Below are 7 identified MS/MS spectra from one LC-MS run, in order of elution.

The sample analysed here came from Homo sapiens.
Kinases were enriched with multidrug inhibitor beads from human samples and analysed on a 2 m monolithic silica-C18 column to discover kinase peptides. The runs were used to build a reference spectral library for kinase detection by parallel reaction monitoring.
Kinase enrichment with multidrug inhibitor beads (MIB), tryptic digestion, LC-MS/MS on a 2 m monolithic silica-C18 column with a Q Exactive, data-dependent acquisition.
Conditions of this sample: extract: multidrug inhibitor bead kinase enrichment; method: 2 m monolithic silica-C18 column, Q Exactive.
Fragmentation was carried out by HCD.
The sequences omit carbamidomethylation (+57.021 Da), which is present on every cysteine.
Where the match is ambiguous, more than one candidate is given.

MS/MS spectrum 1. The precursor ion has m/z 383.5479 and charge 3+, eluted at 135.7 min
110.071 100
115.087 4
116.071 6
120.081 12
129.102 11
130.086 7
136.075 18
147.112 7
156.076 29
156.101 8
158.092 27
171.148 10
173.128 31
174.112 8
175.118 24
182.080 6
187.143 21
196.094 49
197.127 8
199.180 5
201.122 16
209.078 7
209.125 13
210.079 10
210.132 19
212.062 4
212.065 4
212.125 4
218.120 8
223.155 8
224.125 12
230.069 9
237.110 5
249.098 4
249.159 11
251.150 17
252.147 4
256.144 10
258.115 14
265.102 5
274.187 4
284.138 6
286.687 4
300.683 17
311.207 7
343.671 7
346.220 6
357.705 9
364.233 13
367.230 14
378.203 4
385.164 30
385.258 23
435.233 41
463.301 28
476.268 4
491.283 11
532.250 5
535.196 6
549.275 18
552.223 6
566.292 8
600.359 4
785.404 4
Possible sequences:
#1 HLIVHNPYR | 99%
Modified residues: none
Chemical formula: C53H81N17O12
Bonds covered: 6 of 8
Taxon: Homo sapiens
Measured neutral mass: 1147.622 Da
Peak annotations:
110.071  imm(H)
435.233  y3+
463.301  b4+
158.092  y1-NH3+
175.118  y1+
549.275  y4+
136.075  imm(Y)
251.150  b2+
300.683  b5++
364.233  b3+
357.705  b6++
218.120  y3++
223.155  a2+
343.671  y5++
346.220  b3-H2O+
532.250  y4-NH3+
600.359  b5+
785.404  y6+

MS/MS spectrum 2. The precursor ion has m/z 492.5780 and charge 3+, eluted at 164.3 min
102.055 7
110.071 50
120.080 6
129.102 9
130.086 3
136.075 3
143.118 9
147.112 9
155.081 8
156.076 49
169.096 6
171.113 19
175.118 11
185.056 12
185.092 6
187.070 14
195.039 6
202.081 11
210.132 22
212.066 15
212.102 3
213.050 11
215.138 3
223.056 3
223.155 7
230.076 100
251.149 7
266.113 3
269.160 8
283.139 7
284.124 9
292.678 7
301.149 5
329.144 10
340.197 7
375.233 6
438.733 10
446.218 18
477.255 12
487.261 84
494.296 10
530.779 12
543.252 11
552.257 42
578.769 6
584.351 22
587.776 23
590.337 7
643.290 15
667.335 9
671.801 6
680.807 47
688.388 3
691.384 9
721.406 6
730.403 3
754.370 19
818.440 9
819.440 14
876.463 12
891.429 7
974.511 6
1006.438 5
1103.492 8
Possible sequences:
#1 DNVSSPGGATIHALH | 99%
Modified residues: none
Chemical formula: C62H98N20O22
Bonds covered: 12 of 14
Taxon: Homo sapiens
Measured neutral mass: 1474.712 Da
Peak annotations:
230.076  b2+
487.261  y10++
110.071  imm(H)
156.076  y1+
212.066  b2-H2O+
819.440  y8+
530.779  y11++
876.463  y9+
477.255  y4+
202.081  a2+
213.050  b2-NH3+
329.144  b3+
438.733  y9++
691.384  y6+
269.160  y2+
155.081  internal PG
251.149  y2-H2O+
283.139  internal PGGA
340.197  y3+
590.337  y5+
185.092  internal SP
301.149  a3+
215.138  internal TI
212.102  internal PGG

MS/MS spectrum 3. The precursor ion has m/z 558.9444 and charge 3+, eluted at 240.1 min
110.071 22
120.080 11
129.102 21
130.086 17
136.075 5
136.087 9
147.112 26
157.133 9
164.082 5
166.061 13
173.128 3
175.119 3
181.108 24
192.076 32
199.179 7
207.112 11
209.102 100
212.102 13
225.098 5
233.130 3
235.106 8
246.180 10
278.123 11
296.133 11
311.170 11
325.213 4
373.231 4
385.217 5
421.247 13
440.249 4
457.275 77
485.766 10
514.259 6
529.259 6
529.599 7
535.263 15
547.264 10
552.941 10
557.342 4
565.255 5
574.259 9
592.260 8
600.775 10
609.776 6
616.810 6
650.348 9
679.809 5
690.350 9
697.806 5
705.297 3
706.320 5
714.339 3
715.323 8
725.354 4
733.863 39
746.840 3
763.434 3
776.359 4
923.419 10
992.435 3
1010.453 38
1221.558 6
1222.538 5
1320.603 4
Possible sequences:
#1 AHSFFDELRDPNVK | 99%
Modified residues: none
Chemical formula: C75H111N21O23
Bonds covered: 9 of 13
Taxon: Homo sapiens
Measured neutral mass: 1673.811 Da
Peak annotations:
209.102  b2+
457.275  y4+
733.863  y12++
147.112  y1+
181.108  a2+
110.071  imm(H)
129.102  y1-H2O+
130.086  y1-NH3+
535.263  y13+++
421.247  y7++
212.102  internal PN
120.080  imm(F)
278.123  b3-H2O+
296.133  b3+
311.170  internal PNV
207.112  internal SF-CO
485.766  y8++
246.180  y2+
600.775  b10-H2O++
552.941  p-H2O+++
690.350  y11++
235.106  internal SF
715.323  b12++
616.810  y10++
609.776  b10++
514.259  internal DELR
385.217  internal LRD
225.098  internal HS
706.320  b12-H2O++
725.354  y12-NH3++
440.249  y4-NH3+
705.297  b6+

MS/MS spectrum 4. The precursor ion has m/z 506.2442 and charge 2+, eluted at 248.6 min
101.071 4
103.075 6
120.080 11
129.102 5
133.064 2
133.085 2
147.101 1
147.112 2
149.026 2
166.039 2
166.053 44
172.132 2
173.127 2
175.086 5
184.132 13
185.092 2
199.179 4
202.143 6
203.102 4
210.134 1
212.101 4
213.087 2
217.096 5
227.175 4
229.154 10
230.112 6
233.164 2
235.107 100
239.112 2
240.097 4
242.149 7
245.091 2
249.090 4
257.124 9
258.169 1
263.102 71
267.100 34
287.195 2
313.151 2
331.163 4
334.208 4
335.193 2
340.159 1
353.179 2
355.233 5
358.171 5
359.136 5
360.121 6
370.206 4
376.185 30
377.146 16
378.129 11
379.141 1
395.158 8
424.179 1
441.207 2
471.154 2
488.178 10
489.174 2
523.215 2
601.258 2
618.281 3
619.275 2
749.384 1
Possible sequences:
#1 DFLLQQTM(+15.99) | 99%
Modified residues: oxidation on M8
Chemical formula: C44H70N10O15S
Bonds covered: 6 of 7
Taxon: Homo sapiens
Measured neutral mass: 1010.474 Da
Peak annotations:
235.107  a2+
263.102  b2+
166.053  y1+
267.100  y2+
376.185  b3+
377.146  y3-H2O+
120.080  imm(F)
378.129  y3-NH3+
257.124  internal QQ
395.158  y3+
242.149  internal LQ
230.112  internal QT
358.171  b3-H2O+
355.233  internal LLQ
249.090  y2-H2O+
227.175  internal LL
101.071  imm(Q)
370.206  internal LQQ
199.179  internal LL-CO
212.101  internal QT-H2O
203.102  y2-CH4SO+
523.215  y4+
245.091  b2-H2O+
619.275  y5-NH3+
749.384  y6+

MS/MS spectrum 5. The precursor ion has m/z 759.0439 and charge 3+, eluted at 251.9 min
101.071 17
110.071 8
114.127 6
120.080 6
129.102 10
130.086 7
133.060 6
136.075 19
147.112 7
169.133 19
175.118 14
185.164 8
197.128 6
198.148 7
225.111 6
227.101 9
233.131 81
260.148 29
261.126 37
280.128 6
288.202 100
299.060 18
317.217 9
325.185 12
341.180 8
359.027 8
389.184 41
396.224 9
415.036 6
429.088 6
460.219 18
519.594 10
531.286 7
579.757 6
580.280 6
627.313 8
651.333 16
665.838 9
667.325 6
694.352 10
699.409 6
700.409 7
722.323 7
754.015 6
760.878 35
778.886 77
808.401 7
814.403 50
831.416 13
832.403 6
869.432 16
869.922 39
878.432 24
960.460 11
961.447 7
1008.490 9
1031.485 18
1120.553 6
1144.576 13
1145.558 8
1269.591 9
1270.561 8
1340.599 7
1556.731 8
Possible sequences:
#1 MKM(+15.99)LQAPESVLAEHYQDLR | 95%
Modified residues: oxidation on M3
Chemical formula: C98H159N27O31S2
Bonds covered: 12 of 18
Taxon: Homo sapiens
Measured neutral mass: 2274.110 Da
Peak annotations:
288.202  y2+
233.131  internal M(+15.99)L-CO
778.886  y13++
814.403  y14++
389.184  internal M(+15.99)LQ
869.922  y15-NH3++
261.126  internal M(+15.99)L
878.432  y15++
136.075  imm(Y)
1031.485  y8+
460.219  internal M(+15.99)LQA
101.071  imm(Q)
869.432  y15-H2O++
175.118  y1+
1144.576  y9+
831.416  y6+
694.352  y5+
1008.490  y17++
665.838  y11++
227.101  internal PE
110.071  imm(H)
531.286  y4+

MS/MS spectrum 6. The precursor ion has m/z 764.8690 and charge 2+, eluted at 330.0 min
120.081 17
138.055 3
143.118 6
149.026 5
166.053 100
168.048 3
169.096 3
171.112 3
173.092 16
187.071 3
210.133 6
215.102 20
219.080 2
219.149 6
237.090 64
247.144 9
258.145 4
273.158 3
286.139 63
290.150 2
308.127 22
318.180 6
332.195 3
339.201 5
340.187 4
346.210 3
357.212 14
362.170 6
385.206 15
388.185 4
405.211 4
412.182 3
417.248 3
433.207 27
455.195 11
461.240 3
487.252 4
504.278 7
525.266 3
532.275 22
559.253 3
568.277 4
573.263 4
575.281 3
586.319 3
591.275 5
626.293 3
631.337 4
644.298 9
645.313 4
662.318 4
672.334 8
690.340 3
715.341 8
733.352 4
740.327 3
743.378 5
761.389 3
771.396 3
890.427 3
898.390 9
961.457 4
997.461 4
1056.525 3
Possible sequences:
#1 VDAVFVGTGDLFAAM(+15.99) | 99%
Modified residues: oxidation on M15
Chemical formula: C69H105N15O22S
Bonds covered: 11 of 14
Taxon: Homo sapiens
Measured neutral mass: 1527.723 Da
Peak annotations:
166.053  y1+
237.090  y2+
286.139  b3+
433.207  internal DAVF
308.127  y3+
532.275  b5+
215.102  b2+
120.081  imm(F)
173.092  y2-CH4SO+
385.206  b4+
357.212  a4+
455.195  y4+
898.390  y9+
247.144  internal VF
504.278  a5+
318.180  internal AVF
219.149  internal VF-CO
143.118  internal AV-CO
997.461  y10+
405.211  internal FVGT
568.277  y5+
631.337  b6+
258.145  a3+
961.457  b10+
417.248  internal AVFV
171.112  internal AV
346.210  internal VFV
771.396  b8-H2O+
187.071  internal DA
332.195  internal LFA
1056.525  b11-H2O+
740.327  y7+
290.150  internal FAA
219.080  y2-H2O+

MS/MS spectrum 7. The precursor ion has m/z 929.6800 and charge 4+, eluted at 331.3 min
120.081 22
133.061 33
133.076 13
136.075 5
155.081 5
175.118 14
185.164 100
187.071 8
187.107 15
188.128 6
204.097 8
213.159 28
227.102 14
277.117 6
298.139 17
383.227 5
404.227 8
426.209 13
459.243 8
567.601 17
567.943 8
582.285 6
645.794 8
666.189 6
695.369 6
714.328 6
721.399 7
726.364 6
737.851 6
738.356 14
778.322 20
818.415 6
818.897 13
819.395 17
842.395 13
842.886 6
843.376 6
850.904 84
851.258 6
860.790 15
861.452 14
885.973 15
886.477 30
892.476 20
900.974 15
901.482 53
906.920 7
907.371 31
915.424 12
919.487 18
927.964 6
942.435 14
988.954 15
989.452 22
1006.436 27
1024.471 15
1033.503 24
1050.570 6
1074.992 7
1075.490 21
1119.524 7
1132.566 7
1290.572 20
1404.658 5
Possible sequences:
#1 GDFEAYTKICDPGLTAFEPEALGNLVEGM(+15.99)DFHR | 90%
Modified residues: oxidation on M29
Chemical formula: C164H243N41O54S2
Bonds covered: 13 of 32
Taxon: Homo sapiens
Measured neutral mass: 3714.691 Da
Peak annotations:
850.904  y15++
907.371  y7+
1006.436  y8+
120.081  imm(F)
989.452  y17++ isotope
1290.572  y11+
778.322  y6+
819.395  y15-CH4SO++ isotope
567.601  y15+++
298.139  internal PEA
988.954  y17++
1024.471  y18++
175.118  y1+
942.435  y8-CH4SO+
818.897  y15-CH4SO++
842.395  y15-NH3++
915.424  y16++
459.243  y3+
645.794  y11++
906.920  y16-NH3++
1119.524  y9+
1074.992  y19++
582.285  internal PEALGN
714.328  y6-CH4SO+
737.851  y13++
136.075  imm(Y)